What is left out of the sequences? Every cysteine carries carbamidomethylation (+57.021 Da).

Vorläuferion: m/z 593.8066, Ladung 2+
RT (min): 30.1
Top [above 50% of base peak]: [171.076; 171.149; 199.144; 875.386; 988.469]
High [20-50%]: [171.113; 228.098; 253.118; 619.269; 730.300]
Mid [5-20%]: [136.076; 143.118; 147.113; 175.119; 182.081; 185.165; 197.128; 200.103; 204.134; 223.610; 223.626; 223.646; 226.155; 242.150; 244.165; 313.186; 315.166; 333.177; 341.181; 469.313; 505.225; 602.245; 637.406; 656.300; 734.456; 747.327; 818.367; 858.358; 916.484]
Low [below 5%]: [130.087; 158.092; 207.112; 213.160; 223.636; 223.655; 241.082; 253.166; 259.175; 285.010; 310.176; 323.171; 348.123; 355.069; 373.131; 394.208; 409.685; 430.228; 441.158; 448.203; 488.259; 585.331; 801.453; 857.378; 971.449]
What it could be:
* VVIGAQNGDEGK | 99%
Modified residues: none
Calculated mass: 1185.5990 Da
Explained intensity: 61%
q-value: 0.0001
Protein match: Beta-fructofuranosidase, insoluble isoenzyme CWINV3 (KK1_004806, A0A151TYR8)
Species: Cajanus cajan
Precursor neutral mass: 1185.599 Da
Order not fixed by the main ion series: none
Identified fragments:
130.09: y1-NH3
143.12: internal IG-CO
147.11: y1
171.11: internal IG
171.15: a2
185.17: internal VI-CO
199.14: b2
200.10: internal AQ
204.13: y2
213.16: internal VI
242.15: internal IGA
315.17: y3-H2O
333.18: y3
409.69: y8^2
448.20: y4
505.23: y5
602.25: y6-NH3
619.27: y6
730.30: y7-NH3
747.33: y7
818.37: y8
857.38: y9-H2O
858.36: y9-NH3
875.39: y9
971.45: y10-NH3
988.47: y10

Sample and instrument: The sample comes from Cajanus cajan. Sample details: material: leaf. The proteins had been digested by trypsin. Run on Q Exactive HF.